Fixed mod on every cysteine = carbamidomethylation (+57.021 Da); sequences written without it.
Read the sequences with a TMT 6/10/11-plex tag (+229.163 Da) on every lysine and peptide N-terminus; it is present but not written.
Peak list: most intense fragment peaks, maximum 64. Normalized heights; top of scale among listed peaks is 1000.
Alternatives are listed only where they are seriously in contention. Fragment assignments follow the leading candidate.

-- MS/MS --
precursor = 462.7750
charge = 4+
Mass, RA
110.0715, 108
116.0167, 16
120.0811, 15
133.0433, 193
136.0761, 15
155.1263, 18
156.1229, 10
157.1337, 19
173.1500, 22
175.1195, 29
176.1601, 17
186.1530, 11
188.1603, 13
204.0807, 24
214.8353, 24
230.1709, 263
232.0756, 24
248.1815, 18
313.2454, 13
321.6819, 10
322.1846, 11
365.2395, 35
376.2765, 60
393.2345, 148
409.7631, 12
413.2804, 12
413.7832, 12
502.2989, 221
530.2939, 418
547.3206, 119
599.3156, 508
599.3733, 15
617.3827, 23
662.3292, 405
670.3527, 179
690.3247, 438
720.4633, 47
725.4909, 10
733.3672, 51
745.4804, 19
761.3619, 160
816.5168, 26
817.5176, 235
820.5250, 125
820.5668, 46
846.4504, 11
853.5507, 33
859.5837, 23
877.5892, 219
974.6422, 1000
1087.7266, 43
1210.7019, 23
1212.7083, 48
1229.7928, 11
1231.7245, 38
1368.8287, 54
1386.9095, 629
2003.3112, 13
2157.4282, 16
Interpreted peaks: y5 (974.6422), b3 (690.3247), b2 (530.2939), a3 (662.3292), cleaved tag (230.1709), a2 (502.2989), y4 (877.5892), immonium C(cam) (133.0433), b4 (761.3619), b1 (393.2345), immonium H (110.0715), y1 (376.2765), a4 (733.3672), y3 (820.5668), y6 (1087.7266), a1 (365.2395), int(CA-CO) (204.0807), int(CA) (232.0756), y4-H2O (859.5837), immonium Y (136.0761), int(PGSK) (599.3733)
Match: YHCAIPGSKK
Reliability: confident
Elemental formula: C75[13C]12H141N18[15N]3O20S; Bond coverage: 8 of 9; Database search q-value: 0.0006; Protein match: Intermembrane lipid transfer protein VPS13C (VPS13C, Q709C8); Taxon: Homo sapiens; Neutral mass: 1847.071 Da; Residues the ladder does not order: S8-K9

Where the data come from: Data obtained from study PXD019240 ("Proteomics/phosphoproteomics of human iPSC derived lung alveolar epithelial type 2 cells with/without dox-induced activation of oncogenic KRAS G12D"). Taxon: Homo sapiens. Conditions of this sample: strain: iPSC line with NKX2-1 GFP and SFTPC tdTomato reporters; material: iPSC-derived alveolar epithelial type 2 cells; genotype: doxycycline-inducible KRAS G12D in AAVS1; extract: whole proteome; tmt mix: doxycycline vs vehicle. The protease here was trypsin. The measurements were made on Q Exactive HF-X. These are deconvoluted peaks, so an ion of higher charge, the precursor included, can appear at its 1+ m/z.